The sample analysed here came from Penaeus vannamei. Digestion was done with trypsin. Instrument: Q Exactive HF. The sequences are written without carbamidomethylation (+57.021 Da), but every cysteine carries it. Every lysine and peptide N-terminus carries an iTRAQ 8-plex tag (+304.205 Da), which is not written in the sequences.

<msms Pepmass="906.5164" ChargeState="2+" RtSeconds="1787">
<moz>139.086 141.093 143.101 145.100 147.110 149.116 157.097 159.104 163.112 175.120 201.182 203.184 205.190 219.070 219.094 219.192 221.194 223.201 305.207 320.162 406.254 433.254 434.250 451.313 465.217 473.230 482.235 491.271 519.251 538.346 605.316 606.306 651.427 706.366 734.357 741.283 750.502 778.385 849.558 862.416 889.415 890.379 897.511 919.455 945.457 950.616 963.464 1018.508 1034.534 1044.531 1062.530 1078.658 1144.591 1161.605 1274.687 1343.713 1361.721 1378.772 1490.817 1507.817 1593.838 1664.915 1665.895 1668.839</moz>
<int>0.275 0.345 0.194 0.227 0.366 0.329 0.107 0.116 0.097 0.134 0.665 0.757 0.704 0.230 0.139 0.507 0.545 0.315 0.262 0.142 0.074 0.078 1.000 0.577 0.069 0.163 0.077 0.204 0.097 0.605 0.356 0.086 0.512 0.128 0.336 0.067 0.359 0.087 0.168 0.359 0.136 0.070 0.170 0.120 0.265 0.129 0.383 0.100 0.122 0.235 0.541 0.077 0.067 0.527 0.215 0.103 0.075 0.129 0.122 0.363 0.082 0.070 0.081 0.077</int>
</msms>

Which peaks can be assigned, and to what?
451.313 [y1+ +K], 538.346 [y2+ +S], 651.427 [y3+ +L], 750.502 [y4+ +V], 849.558 [y5+ +V], 950.616 [y6+ +T], 1078.658 [y7+ +Q], 1378.772 [y10+ +GNE], 434.250 [b1+ +E], 491.271 [b2+ +G], 605.316 [b3+ +N], 734.357 [b4+ +E], 862.416 [b5+ +Q], 963.464 [b6+ +T], 1062.530 [b7+ +V], 1161.605 [b8+ +V], 1274.687 [b9+ +L], 1361.721 [b10+ +S], 945.457 [b6-H2O+], 1044.531 [b7-H2O+], 1144.591 [b8-NH3+], 1343.713 [b10-H2O+], 406.254 [a1+], 706.366 [a4+], 1034.534 [a7+], 897.511 [parent-H2O++]

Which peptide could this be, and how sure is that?
1. EGNEQTVVLSK (confident)

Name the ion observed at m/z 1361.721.
mz=1361.721; ion=b10+; description=the first 10 residues (EGNEQTVVLS), charge 1+